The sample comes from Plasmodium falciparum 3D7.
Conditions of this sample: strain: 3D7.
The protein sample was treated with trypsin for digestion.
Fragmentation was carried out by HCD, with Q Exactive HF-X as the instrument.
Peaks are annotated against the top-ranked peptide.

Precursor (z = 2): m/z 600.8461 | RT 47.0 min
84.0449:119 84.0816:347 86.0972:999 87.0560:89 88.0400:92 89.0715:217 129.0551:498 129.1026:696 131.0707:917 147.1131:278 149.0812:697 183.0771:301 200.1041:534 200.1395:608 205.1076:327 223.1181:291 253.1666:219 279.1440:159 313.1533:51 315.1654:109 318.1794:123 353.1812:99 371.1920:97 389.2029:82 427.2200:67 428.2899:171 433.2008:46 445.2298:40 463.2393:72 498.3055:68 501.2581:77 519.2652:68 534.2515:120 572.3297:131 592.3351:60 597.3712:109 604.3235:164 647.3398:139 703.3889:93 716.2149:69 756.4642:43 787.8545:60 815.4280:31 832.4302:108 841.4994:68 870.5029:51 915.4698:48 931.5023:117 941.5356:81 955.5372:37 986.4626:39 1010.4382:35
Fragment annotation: {"604.3235": "y5", "703.3889": "y6 +V", "832.4302": "y7 +E", "931.5023": "y8 +V", "498.3055": "b4", "597.3712": "b5 +V", "841.4994": "b7 +PF", "955.5372": "b8 +N", "253.1666": "b2-NH3", "592.3351": "p-NH3++", "84.0449": "imm. E-H2O", "86.0972": "imm. L/I", "87.0560": "imm. N"}
Matches:
1) LRVEVPFNAR | 0.99
Calculated mass: 1199.6775 Da
Precursor error: +0.1 ppm
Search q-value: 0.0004
Protein: Serine/arginine-rich splicing factor 1 (PF3D7_0517300, Q8I3T5)
Protein's organism: Plasmodium falciparum
Neutral mass: 1199.678 Da